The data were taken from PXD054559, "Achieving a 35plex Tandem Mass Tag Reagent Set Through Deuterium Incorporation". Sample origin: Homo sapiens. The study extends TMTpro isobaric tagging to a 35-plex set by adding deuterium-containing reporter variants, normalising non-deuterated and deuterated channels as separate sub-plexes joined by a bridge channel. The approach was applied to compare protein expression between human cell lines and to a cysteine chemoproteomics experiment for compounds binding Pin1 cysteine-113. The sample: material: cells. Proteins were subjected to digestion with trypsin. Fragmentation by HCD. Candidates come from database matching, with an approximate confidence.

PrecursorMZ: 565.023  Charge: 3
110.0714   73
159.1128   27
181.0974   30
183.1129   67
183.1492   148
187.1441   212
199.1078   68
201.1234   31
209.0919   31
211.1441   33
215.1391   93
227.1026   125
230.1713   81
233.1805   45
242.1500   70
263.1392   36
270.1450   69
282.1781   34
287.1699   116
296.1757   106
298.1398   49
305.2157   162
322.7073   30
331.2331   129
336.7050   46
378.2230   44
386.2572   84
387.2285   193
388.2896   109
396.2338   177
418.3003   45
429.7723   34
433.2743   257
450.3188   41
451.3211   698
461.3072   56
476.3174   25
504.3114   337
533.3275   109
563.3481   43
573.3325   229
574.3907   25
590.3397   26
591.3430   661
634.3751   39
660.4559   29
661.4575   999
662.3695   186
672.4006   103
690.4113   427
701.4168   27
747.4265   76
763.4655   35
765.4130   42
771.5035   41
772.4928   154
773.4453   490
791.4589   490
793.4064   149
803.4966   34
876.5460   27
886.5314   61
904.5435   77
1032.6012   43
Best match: (tmtpro)-QASVTLQPLK(tmtpro) [secure, 99%]
PTMs: a TMTpro tag on the N-terminus and a TMTpro tag on K10 | Chemical formula: C64[13C]14H135N15[15N]4O21 | Calculated mass: 1692.0431 Da | Intensity explained: 71% | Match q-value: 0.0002 | Organism: Homo sapiens | Precursor neutral mass: 1692.047 Da | Order not shown by the fragments: P8-L9
Peak annotations:
y1: 451.32
y3: 661.46
y3²⁺: 331.23
b1: 433.27
b2: 504.31
b3: 591.34
b4: 690.41
b5: 791.46
b6: 904.54
b7: 1032.60
y4-H2O: 771.50
y4-NH3: 772.49
b3-H2O: 573.33
b4-H2O: 672.40
b5-H2O: 773.45
b6-H2O: 886.53
a2: 476.32
a3: 563.35
a5: 763.47
a6: 876.55
VT-H2O internal: 183.11
PL-CO internal: 183.15
TL-CO internal: 187.14
VT internal: 201.12
PL internal: 211.14
TL internal: 215.14
LQ internal: 242.15
tag ion: 305.22